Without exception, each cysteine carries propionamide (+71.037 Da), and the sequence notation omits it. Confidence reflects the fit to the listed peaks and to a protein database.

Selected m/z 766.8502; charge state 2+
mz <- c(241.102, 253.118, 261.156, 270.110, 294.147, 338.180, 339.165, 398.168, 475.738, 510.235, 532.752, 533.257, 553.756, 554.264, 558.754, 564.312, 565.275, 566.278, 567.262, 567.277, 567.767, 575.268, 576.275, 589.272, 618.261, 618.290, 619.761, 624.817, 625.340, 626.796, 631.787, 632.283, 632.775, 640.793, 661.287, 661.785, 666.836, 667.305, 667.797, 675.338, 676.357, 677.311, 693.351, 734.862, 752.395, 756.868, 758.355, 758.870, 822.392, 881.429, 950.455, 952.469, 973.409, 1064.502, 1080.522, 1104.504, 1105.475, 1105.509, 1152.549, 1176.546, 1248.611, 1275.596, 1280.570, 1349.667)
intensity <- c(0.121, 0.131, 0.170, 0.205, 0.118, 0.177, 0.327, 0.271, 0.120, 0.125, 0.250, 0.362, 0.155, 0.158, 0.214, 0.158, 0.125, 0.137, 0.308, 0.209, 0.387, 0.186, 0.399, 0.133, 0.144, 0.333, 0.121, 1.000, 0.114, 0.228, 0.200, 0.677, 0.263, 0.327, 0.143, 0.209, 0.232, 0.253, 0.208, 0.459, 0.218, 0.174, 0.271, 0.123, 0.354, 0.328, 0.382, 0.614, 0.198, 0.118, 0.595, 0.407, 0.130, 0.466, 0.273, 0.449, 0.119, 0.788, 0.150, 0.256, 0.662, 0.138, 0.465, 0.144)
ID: LLEAHEEQNSEAY
Conf.: high
Next best: none found
Theoretical neutral mass: 1531.6791 Da; Intensity explained: 34%; Cleavages seen: 7 of 12; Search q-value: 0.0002; From protein: Beta-soluble NSF attachment protein (NAPB, Q9H115); Protein's organism: Homo sapiens; Stretches of unproven order: L1-H5, A12-Y13
Assigned peaks: {"253.12": "y2", "338.18": "b6-H2O 2+", "475.74": "b8 2+", "532.75": "b9 2+", "564.31": "b5", "567.26": "b10-H2O 2+", "567.77": "b10-NH3 2+", "576.28": "b10 2+", "631.79": "b11-H2O 2+", "632.28": "b11-NH3 2+", "640.79": "b11 2+", "667.31": "b12-H2O 2+", "667.80": "b12-NH3 2+", "675.34": "b6-H2O", "693.35": "b6", "822.39": "b7", "950.46": "b8", "1064.50": "b9", "1280.57": "b11"}

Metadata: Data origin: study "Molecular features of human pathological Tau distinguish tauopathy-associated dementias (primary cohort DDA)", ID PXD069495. Sample: Homo sapiens. Conditions of this sample: material: cerebral cortex; clinical group: Alzheimer disease; extract: sarkosyl-insoluble fraction. The peptides result from digestion with trypsin. Run on timsTOF Pro.